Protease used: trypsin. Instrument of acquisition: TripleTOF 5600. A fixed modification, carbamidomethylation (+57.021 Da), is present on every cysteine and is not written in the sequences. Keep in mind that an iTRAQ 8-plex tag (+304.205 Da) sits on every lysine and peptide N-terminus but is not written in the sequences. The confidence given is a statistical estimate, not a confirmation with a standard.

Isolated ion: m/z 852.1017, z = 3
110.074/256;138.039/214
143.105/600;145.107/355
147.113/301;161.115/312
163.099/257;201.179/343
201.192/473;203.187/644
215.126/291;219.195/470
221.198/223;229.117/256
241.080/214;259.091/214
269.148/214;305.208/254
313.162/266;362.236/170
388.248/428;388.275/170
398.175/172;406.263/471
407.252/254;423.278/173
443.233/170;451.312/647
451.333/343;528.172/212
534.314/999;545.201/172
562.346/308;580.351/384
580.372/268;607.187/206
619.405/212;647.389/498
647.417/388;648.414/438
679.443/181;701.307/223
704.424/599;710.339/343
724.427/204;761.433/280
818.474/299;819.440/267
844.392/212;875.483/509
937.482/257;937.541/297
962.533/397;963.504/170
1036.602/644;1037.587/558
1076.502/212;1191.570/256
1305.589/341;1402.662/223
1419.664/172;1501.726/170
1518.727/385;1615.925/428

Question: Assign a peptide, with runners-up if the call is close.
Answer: TQLGGGGSNDNNVVEEVEK
How sure: 0.99

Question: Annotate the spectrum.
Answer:
mz,ion
305.21,cleaved tag
406.26,b1+
451.31,y1+
534.31,b2+
562.35,y2-H2O+
580.35,y2+
619.41,a3+
647.39,b3+
704.42,b4+
761.43,b5+
818.47,b6+
875.48,b7+
962.53,b8+
1036.60,y6+
1191.57,b10+
1402.66,b12-NH3+
1419.66,b12+
1501.73,b13-NH3+
1518.73,b13+

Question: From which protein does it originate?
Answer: RNA helicase (Ahy_B04g071986, A0A444ZM60), residues 74 to 92.

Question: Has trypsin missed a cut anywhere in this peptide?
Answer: There are none.

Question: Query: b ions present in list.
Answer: b1, b2, b3, b4, b5, b6, b7, b8, b10, b12 and b13.

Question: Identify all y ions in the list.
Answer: y1, y2 and y6.